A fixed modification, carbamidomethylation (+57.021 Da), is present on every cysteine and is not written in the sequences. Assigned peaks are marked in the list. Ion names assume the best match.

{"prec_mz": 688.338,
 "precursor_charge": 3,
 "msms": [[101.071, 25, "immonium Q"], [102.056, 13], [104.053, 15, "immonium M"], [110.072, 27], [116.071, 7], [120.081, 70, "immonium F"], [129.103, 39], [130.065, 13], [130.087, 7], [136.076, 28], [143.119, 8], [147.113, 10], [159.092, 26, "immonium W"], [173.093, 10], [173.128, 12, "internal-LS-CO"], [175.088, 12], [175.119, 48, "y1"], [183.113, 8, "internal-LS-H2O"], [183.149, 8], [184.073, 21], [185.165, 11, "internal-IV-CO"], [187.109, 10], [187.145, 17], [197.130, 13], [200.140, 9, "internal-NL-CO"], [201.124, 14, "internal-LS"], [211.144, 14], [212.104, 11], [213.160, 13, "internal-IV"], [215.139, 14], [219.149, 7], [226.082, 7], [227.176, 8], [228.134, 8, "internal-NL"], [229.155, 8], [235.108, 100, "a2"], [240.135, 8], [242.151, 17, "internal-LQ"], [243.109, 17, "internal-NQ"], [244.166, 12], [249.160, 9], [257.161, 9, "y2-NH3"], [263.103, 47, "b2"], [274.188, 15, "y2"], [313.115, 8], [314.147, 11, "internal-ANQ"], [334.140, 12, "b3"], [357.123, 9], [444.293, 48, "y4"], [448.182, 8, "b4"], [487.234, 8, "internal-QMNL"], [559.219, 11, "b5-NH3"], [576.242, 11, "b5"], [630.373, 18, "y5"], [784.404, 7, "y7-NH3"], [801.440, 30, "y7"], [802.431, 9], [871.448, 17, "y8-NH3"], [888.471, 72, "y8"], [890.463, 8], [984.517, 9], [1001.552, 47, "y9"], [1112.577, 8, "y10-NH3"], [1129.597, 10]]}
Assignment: DFANQMNLQLSNGWGIVR
Match probability: 90%
Next best: none close
Chemical formula: C90H139N27O27S; Intensity explained: 66%; Bonds covered: 11 of 17; Neutral mass: 2061.992 Da; Stretches of unproven order: D1-F2, M6-Q9, N12-G13, G15-I16

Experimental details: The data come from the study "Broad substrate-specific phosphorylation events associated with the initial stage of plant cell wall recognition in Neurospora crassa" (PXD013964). The biological source of the sample is Neurospora crassa. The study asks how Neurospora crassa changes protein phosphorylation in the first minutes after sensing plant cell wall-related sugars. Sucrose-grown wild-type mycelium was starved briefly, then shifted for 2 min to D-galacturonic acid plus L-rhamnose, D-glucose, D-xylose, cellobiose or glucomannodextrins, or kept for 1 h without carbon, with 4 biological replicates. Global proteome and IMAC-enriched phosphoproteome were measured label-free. Protease for the digest: trypsin. Acquisition was done on Q Exactive.